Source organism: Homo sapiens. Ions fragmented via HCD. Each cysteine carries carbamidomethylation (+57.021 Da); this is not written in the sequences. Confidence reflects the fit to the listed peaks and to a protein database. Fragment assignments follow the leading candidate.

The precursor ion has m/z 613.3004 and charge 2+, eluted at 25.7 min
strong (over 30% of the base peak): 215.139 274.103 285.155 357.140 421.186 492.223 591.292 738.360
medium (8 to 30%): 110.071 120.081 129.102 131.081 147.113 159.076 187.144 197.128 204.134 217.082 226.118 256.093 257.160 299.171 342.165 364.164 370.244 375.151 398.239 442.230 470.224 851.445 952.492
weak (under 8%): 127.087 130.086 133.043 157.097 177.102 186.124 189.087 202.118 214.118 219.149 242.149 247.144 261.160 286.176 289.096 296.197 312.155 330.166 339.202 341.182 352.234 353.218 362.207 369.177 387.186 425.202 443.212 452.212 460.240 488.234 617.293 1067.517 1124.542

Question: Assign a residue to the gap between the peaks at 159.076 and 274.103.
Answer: It works out to 115.027, which fits aspartate (D) (residue mass 115.027).

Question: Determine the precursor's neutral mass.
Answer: 1224.586 Da, which is the difference m/z − 1.00728 multiplied by 2.

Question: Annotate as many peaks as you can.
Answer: 147.113 -> y1 +K, 204.134 -> y2 +G, 364.164 -> y3 +C, 421.186 -> y4 +G, 492.223 -> y5 +A, 591.292 -> y6 +V, 738.360 -> y7 +F, 851.445 -> y8 +L, 952.492 -> y9 +T, 1067.517 -> y10 +D, 1124.542 -> y11 +G, 159.076 -> b2 +TG, 274.103 -> b3 +D, 375.151 -> b4 +T, 488.234 -> b5 +L, 129.102 -> y1-H2O, 130.086 -> y1-NH3, 186.124 -> y2-H2O, 256.093 -> b3-H2O, 357.140 -> b4-H2O, 470.224 -> b5-H2O, 617.293 -> b6-H2O, 131.081 -> a2, 460.240 -> a5, 187.144 -> internal-TL-CO, 189.087 -> internal-DT-CO, 197.128 -> internal-TL-H2O, 215.139 -> internal-TL, 217.082 -> internal-DT, 219.149 -> internal-FV-CO, 247.144 -> internal-FV, 261.160 -> internal-LF, 289.096 -> internal-AGC, 312.155 -> internal-DTL-H2O, 330.166 -> internal-DTL, 362.207 -> internal-TLF, 387.186 -> internal-GDTL, 120.081 -> immonium F, 133.043 -> immonium C(cam)

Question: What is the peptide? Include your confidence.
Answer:
1. TGDTLFVAGCGK: confident

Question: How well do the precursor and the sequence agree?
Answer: Expected m/z 613.2977; deviation +4.4 ppm.

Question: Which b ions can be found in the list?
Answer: b2, b3, b4 and b5.

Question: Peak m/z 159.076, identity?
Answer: The signal at m/z 159.076 corresponds to b2, namely the first 2 residues (TG), charge 1+.

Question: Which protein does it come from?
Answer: Hydroxyacylglutathione hydrolase, mitochondrial (HAGH, Q16775), residues 180 to 191.